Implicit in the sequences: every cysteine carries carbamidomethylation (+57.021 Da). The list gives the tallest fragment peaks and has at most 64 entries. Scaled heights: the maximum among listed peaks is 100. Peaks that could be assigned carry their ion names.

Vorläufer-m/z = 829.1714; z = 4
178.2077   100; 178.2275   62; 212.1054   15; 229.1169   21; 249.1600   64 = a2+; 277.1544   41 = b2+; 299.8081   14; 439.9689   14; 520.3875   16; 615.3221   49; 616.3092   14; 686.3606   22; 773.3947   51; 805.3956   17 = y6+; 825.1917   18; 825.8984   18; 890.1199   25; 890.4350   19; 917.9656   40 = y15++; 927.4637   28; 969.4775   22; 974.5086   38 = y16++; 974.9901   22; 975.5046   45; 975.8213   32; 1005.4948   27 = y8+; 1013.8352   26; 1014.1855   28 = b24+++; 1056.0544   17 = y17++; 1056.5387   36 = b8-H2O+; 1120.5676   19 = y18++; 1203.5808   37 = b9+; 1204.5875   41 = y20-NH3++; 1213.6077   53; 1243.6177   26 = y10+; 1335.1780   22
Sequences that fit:
1. YLLEQK(+114.04)GQEYINNIHLTHSLEECLVR	highly likely
Modifications: a diglycine remnant of ubiquitin on K6 | Elemental formula: C145H229N41O46S | Mass error: +0.1 ppm | Share of listed intensity explained: 38% | Cleavages seen: 9 of 25 | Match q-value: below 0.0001 | Protein match: E3 ubiquitin-protein ligase XIAP (XIAP, P98170) | Position in protein: 329-354 | Protein's organism: Homo sapiens | Precursor neutral mass: 3312.656 Da | Order taken from the database: Y1-L2, L3-Q8, N12-L16, T17-H18, S19-L20, E21-L24, V25-R26

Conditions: The sample comes from Homo sapiens. Sample details: strain: HEK293T; material: cells; genotype: mysterin RING finger mutant (H4014N) overexpression; extract: K-ε-GG ubiquitin remnant peptide enrichment. The enzyme used for digestion was trypsin. Data were collected with HCD fragmentation on Orbitrap Fusion Lumos.